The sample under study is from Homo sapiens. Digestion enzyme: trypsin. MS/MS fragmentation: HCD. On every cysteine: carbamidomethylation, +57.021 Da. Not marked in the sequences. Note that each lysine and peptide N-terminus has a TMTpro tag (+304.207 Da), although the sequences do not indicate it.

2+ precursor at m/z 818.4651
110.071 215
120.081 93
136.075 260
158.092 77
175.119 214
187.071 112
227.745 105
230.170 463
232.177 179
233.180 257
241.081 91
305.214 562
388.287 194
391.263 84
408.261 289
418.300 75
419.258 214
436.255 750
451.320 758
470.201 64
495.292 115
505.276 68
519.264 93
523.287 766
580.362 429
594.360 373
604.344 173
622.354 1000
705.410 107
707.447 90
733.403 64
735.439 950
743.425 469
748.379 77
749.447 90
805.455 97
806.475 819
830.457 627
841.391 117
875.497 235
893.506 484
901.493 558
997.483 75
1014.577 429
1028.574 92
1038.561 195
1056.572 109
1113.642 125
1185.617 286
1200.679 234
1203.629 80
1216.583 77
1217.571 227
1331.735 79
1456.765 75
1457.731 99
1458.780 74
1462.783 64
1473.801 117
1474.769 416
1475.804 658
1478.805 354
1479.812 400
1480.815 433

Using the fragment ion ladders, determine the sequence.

With a charge of 2+, the precursor at m/z 818.4651 amounts to 1634.916 Da as a neutral molecule.

Reading from the C-terminal end, the y series starts at water plus a proton (19.018):
y1 451.320: +432.302 = K(+304.21)
y2 580.362: +129.042 = E
y3 743.425: +163.063 = Y
y4 830.457: +87.032 = S
y5 901.493: +71.036 = A
y6 1014.577: +113.084 = L/I
y7 1113.642: +99.065 = V
y8 1200.679: +87.037 = S
Spacing between the final y ion and MH+: 435.24 = M with the terminal +304.21

Start at 1.007 (a proton) and follow the b series from the N-terminus:
b1 436.255: +435.248 = M with the terminal +304.21
b2 523.287: +87.032 = S
b3 622.354: +99.067 = V
b4 735.439: +113.085 = L/I
b5 806.475: +71.036 = A
b6 893.506: +87.031 = S
b7 1056.572: +163.066 = Y
b8 1185.617: +129.045 = E
Final b -> MH+ less water: 432.30 = K(+304.21)

For the matched peptide, MSVLASYEK, the calculated mass is 1634.920 Da. Caveat: nothing in these steps tells L from I.

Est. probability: 0.99
Peak identities: 136.075: Y immonium, 305.214: whole tag, 408.261: a(1), 436.255: b(1), 451.320: y(1), 495.292: a(2), 505.276: b(2)-H2O, 523.287: b(2), 580.362: y(2), 594.360: a(3), 604.344: b(3)-H2O, 622.354: b(3), 707.447: a(4), 735.439: b(4), 743.425: y(3), 806.475: b(5), 830.457: y(4), 875.497: b(6)-H2O, 893.506: b(6), 901.493: y(5), 1014.577: y(6), 1028.574: a(7), 1038.561: b(7)-H2O, 1056.572: b(7), 1113.642: y(7), 1185.617: b(8), 1200.679: y(8)